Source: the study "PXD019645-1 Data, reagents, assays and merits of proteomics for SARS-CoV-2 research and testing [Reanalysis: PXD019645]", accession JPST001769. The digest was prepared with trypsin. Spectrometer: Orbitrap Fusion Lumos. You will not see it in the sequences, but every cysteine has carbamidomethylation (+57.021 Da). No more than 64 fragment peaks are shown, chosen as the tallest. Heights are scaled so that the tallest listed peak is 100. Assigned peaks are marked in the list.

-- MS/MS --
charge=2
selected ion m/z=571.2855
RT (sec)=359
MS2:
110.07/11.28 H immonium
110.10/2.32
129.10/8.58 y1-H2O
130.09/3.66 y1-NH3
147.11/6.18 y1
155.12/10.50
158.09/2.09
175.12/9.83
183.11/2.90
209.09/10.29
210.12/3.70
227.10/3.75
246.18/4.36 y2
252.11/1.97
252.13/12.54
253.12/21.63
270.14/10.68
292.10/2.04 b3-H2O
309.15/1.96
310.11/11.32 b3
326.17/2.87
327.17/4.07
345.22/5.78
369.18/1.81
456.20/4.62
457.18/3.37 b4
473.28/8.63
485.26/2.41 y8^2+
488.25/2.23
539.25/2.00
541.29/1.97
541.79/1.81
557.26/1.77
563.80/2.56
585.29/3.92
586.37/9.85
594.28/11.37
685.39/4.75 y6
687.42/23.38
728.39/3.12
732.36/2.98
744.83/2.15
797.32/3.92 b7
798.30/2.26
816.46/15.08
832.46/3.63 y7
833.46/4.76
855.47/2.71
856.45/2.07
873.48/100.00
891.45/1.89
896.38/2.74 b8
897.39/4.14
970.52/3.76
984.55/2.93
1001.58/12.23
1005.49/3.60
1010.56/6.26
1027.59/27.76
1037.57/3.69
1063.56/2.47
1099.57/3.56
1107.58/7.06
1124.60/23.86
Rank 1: DGHFNPEVVK (high)
Modifications: none
Chemical formula: C51H76N14O16
Monoisotopic mass: 1140.5564 Da
Backbone bonds with an ion: 6 of 9
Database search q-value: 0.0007